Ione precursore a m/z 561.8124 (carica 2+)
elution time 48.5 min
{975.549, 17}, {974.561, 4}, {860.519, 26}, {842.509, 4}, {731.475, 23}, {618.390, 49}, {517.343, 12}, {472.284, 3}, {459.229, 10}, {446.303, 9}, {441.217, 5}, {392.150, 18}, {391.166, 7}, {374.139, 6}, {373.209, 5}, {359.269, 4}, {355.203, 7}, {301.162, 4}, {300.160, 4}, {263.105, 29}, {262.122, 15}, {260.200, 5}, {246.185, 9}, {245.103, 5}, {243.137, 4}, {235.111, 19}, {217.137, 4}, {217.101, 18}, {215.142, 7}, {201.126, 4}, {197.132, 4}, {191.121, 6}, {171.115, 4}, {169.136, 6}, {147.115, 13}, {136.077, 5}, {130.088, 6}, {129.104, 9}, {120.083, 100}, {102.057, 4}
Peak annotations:
* 102.057 = immonium E
* 120.083 = immonium F
* 129.104 = y1-H2O
* 130.088 = y1-NH3
* 147.115 = y1
* 197.132 = IT-H2O internal
* 201.126 = SL internal
* 215.142 = IT internal
* 235.111 = a2
* 243.137 = EI internal
* 246.185 = y2
* 263.105 = b2
* 359.269 = y3
* 374.139 = b3-H2O
* 392.150 = b3
* 446.303 = y4
* 517.343 = y5
* 618.390 = y6
* 731.475 = y7
* 842.509 = y8-H2O
* 860.519 = y8
* 975.549 = y9
Match: FN[+0.9840]EITASLVK
ID confidence: 0.98
Calculated monoisotopic mass: 1121.5968 Da
Share of listed intensity explained: 76%
Neutral mass: 1121.610 Da
Residues whose order the peaks leave open: none

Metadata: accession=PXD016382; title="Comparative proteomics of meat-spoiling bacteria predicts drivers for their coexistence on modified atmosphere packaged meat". Proteins were cut into peptides with trypsin. Data were collected with HCD fragmentation on Q Exactive HF-X.